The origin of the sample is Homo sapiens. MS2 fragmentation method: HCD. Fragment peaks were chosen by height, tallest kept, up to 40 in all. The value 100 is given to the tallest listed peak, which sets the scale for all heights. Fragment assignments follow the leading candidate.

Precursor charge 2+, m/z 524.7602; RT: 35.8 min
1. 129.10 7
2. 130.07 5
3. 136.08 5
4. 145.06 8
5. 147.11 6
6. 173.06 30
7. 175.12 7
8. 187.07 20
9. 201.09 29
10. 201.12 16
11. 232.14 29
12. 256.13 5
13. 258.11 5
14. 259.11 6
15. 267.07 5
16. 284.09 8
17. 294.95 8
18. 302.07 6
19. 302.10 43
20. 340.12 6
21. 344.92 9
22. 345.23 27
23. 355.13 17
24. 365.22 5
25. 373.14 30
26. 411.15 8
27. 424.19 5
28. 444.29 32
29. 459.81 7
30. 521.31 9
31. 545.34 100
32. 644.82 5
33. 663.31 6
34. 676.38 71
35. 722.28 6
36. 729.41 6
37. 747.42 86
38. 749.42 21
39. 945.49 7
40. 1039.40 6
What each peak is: 545.34 -> y5, 747.42 -> y7, 676.38 -> y6, 302.10 -> b3, 444.29 -> y4, 173.06 -> b2, 373.14 -> b4, 201.09 -> int. EA, 232.14 -> y2, 345.23 -> y3, 187.07 -> int. GE, 355.13 -> b4-18, 201.12 -> int. TV, 145.06 -> a2, 284.09 -> b3-18, 175.12 -> y1, 729.41 -> y7-18, 258.11 -> int. GEA
Proposed peptides:
* DGEAMTVLGR | 99%
Modified residues: none; Precursor mass error: +3.8 ppm; Matched intensity: 79%; Bond coverage: 8 of 9; Taxon: Homo sapiens; Precursor neutral mass: 1047.506 Da; Order taken from the database: D1-G2